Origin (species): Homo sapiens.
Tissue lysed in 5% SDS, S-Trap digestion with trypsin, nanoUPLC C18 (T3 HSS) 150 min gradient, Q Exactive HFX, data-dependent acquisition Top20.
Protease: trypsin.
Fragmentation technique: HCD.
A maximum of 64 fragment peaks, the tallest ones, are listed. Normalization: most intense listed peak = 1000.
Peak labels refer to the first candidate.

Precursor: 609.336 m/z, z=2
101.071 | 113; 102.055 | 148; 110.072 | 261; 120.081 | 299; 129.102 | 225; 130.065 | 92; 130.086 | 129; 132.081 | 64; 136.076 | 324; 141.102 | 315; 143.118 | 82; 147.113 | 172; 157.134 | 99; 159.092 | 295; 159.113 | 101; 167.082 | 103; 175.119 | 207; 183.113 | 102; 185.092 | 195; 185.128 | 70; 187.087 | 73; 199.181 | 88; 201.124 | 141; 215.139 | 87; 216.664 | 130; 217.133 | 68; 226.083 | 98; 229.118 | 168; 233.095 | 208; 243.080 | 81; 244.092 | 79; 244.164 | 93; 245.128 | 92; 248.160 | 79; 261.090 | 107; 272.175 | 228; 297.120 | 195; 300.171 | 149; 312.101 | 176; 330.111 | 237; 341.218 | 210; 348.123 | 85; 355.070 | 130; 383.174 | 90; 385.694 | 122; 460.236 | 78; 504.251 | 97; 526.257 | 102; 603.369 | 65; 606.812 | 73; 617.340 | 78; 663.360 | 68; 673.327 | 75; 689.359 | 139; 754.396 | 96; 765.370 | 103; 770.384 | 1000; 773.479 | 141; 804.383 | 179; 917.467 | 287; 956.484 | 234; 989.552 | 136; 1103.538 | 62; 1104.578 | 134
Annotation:
- 147.113: y1
- 248.160: y2
- 603.369: y5
- 773.479: y7
- 989.552: y9
- 1104.578: y10
- 229.118: b2
- 129.102: y1-H2O
- 130.086: y1-NH3
- 201.124: a2
- 102.055: imm E
Proposed peptide: LDSEGIELITK
Chance of being right: 90%
Modifications: none | Formula: C53H92N12O20 | Share of listed intensity explained: 16% | Bond coverage: 6 of 10 | Protein match: Cyclin-dependent kinase 17 (CDK17, Q00537) | Organism: Homo sapiens | Stretches of unproven order: S3-E4, G5-I6, E7-I9
Probably co-isolated: EMSVPFYTSR [z=2] - y1 175.119, b2 261.090, b3 348.123, y5 673.327, y6 770.384, y8 956.484